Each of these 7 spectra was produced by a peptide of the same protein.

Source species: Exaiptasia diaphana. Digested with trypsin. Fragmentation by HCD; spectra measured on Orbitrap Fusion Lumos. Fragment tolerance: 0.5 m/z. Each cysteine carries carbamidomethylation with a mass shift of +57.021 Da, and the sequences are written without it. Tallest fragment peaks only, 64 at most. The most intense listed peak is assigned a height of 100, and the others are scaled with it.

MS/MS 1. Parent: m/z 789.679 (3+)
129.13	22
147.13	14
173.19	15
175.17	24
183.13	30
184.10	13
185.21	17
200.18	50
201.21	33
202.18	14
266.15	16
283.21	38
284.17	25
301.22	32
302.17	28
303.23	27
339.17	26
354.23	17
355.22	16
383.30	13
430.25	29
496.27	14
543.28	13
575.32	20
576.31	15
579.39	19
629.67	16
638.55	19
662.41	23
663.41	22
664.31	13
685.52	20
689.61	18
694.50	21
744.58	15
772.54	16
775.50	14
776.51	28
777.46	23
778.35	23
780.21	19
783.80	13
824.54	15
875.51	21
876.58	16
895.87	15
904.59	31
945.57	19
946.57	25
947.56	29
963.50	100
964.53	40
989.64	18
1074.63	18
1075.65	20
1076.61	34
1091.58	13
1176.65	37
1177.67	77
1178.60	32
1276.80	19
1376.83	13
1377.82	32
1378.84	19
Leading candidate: QTCGLCGTFNHQPGDDFEKR - confident, 99%
Peaks accounted for:
175.17  y(1)
430.25  b(4)-NH3
543.28  b(5)-NH3
579.39  y(4)
694.50  y(5)
780.21  b(14)^2
783.80  prec-H2O^3
824.54  y(14)^2
904.59  y(15)^2
945.57  y(8)-H2O
963.50  y(8)
964.53  y(8) M+1
989.64  y(17)^2
1091.58  y(9)

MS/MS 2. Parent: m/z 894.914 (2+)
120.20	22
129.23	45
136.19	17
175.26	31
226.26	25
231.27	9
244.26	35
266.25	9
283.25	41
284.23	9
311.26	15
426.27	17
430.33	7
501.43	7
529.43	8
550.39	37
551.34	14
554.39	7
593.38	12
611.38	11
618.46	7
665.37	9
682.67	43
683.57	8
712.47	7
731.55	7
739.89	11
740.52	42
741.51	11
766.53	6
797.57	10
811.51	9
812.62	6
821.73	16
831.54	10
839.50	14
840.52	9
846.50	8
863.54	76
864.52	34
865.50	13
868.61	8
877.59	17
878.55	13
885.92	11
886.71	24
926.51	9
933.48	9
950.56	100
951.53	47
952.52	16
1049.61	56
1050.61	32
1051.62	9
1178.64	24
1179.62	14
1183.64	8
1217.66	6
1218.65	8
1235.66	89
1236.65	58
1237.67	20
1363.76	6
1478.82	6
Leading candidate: FYDKGEVSPTDCSKR - confident, 99%
Peaks accounted for:
136.19  immonium Y
175.26  y(1)
283.25  a(2)
311.26  b(2)
426.27  b(3)
550.39  y(4)
551.34  y(4) M+1
554.39  b(4)
593.38  b(5)-H2O
611.38  b(5)
618.46  y(11)^2
665.37  y(5)
682.67  y(12)^2
712.47  a(6)
739.89  y(13)^2
740.52  b(6)
741.51  b(6) M+1
766.53  y(6)
811.51  a(7)
821.73  y(14)^2
839.50  b(7)
840.52  b(7) M+1
846.50  y(7)-NH3
863.54  y(7)
864.52  y(7) M+1
885.92  prec-H2O^2
926.51  b(8)
933.48  y(8)-NH3
950.56  y(8)
951.53  y(8) M+1
1049.61  y(9)
1050.61  y(9) M+1
1178.64  y(10)
1179.62  y(10) M+1
1217.66  y(11)-H2O
1218.65  y(11)-NH3
1235.66  y(11)
1236.65  y(11) M+1
1363.76  y(12)
1478.82  y(13)

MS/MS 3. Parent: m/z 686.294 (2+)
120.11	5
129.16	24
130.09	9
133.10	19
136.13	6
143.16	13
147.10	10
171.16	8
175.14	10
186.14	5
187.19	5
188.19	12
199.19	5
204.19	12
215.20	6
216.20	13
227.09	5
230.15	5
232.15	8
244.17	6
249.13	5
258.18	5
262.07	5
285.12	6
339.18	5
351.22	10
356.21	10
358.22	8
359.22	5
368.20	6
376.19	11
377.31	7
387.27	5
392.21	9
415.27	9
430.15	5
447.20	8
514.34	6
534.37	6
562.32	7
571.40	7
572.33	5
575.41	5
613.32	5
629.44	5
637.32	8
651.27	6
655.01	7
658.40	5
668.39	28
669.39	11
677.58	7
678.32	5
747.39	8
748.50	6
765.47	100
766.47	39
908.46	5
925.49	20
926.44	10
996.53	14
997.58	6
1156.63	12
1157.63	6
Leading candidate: NTCACPPGYFGK - confident, 99%
Peaks accounted for:
120.11  immonium F
129.16  y(1)-H2O
136.13  immonium Y
147.10  y(1)
186.14  y(2)-H2O
187.19  y(2)-NH3
188.19  a(2)
199.19  b(2)-NH3
204.19  y(2)
216.20  b(2)
351.22  y(3)
358.22  b(3)-H2O
376.19  b(3)
430.15  b(4)-NH3
447.20  b(4)
514.34  y(4)
571.40  y(5)
629.44  y(11)^2
651.27  y(6)-NH3
668.39  y(6)
669.39  y(6) M+1
747.39  y(7)-H2O
765.47  y(7)
766.47  y(7) M+1
908.46  y(8)-NH3
925.49  y(8)
926.44  y(8) M+1
996.53  y(9)
997.58  y(9) M+1
1156.63  y(10)
1157.63  y(10) M+1

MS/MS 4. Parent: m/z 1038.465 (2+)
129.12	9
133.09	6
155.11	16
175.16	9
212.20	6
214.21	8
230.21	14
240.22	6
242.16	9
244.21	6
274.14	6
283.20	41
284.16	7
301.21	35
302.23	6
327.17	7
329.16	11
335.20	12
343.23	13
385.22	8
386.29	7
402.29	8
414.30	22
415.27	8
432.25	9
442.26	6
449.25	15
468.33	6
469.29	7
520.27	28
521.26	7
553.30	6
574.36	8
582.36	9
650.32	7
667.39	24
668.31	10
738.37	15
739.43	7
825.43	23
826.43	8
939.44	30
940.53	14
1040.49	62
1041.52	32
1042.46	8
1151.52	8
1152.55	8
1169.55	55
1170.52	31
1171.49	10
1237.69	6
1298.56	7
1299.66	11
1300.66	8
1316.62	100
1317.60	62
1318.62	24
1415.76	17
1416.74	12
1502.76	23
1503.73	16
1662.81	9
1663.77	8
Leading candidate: ATQLCSVFETNSAFANCR - confident, 99%
Peaks accounted for:
155.11  b(2)-H2O
175.16  y(1)
283.20  b(3)-H2O
301.21  b(3)
335.20  y(2)
414.30  b(4)
415.27  b(4) M+1
432.25  y(3)-NH3
449.25  y(3)
520.27  y(4)
521.26  y(4) M+1
574.36  b(5)
650.32  y(5)-NH3
667.39  y(5)
668.31  y(5) M+1
738.37  y(6)
739.43  y(6) M+1
825.43  y(7)
826.43  y(7) M+1
939.44  y(8)
940.53  y(8) M+1
1040.49  y(9)
1041.52  y(9) M+1
1151.52  y(10)-H2O
1152.55  y(10)-NH3
1169.55  y(10)
1170.52  y(10) M+1
1298.56  y(11)-H2O
1299.66  y(11)-NH3
1300.66  y(11)-NH3 M+1
1316.62  y(11)
1317.60  y(11) M+1
1415.76  y(12)
1416.74  y(12) M+1
1502.76  y(13)
1503.73  y(13) M+1
1662.81  y(14)
1663.77  y(14) M+1

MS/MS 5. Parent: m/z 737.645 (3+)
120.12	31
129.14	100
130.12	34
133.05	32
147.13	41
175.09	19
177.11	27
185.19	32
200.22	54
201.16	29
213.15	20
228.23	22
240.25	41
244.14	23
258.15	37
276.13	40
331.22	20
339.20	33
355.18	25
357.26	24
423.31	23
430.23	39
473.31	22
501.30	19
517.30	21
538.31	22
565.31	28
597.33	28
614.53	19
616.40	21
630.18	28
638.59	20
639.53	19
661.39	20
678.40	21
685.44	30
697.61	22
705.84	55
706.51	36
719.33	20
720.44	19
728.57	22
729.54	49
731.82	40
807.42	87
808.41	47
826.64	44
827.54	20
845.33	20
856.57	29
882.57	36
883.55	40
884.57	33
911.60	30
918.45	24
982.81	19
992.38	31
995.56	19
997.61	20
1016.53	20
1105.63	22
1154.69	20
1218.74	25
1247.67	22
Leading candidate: QTCGLCGTFNHQPGDDFEK - confident, 99%
Peaks accounted for:
120.12  immonium F
129.14  y(1)-H2O
147.13  y(1)
213.15  b(2)-NH3
276.13  y(2)
423.31  y(3)
538.31  y(4)
638.59  b(11)^2
661.39  y(17)^3
731.82  prec-H2O^3
807.42  y(7)
808.41  y(7) M+1
826.64  y(14)^2
911.60  y(16)^2
918.45  y(8)-NH3

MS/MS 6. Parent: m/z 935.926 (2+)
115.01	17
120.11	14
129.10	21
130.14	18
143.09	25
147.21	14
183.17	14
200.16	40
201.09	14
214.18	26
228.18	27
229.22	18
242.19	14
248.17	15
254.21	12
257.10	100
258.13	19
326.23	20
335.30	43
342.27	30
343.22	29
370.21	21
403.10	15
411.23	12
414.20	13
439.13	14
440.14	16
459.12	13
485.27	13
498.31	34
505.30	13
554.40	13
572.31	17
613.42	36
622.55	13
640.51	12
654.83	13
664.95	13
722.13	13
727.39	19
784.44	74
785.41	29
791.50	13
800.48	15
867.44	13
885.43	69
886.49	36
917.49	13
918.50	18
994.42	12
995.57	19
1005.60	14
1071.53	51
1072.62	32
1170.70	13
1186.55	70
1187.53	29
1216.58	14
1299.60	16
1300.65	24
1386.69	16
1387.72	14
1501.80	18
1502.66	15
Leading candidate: AANIDSLDWTGNDYSTK - confident, 99%
Peaks accounted for:
115.01  a(2)
129.10  y(1)-H2O
143.09  b(2)
147.21  y(1)
248.17  y(2)
257.10  b(3)
335.30  y(3)
342.27  a(4)
370.21  b(4)
485.27  b(5)
498.31  y(4)
554.40  b(6)-H2O
572.31  b(6)
613.42  y(5)
727.39  y(6)
784.44  y(7)
785.41  y(7) M+1
800.48  b(8)
867.44  y(8)-H2O
885.43  y(8)
886.49  y(8) M+1
1071.53  y(9)
1072.62  y(9) M+1
1186.55  y(10)
1187.53  y(10) M+1
1299.60  y(11)
1386.69  y(12)
1387.72  y(12) M+1
1501.80  y(13)
1502.66  y(13) M+1

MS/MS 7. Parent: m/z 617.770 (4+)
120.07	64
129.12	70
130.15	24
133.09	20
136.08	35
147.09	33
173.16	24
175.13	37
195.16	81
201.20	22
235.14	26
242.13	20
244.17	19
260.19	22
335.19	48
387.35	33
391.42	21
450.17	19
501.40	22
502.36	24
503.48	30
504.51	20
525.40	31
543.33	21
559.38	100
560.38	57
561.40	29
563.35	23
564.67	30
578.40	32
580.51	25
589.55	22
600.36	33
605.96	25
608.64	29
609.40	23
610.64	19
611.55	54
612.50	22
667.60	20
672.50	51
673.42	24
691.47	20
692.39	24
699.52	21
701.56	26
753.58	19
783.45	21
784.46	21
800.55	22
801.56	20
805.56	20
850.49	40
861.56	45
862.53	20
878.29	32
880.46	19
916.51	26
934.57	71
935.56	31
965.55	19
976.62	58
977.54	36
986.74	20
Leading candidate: KFDFSGCGGNENKFSTELDCR - confident, 99%
Peaks accounted for:
120.07  immonium F
175.13  y(1)
335.19  y(2)
450.17  y(3)
559.38  b(15)^3
563.35  y(4)
578.40  y(9)^2
600.36  b(11)^2
692.39  y(5)
880.46  y(7)

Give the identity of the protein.
Uncharacterized protein (A0A913YQI2).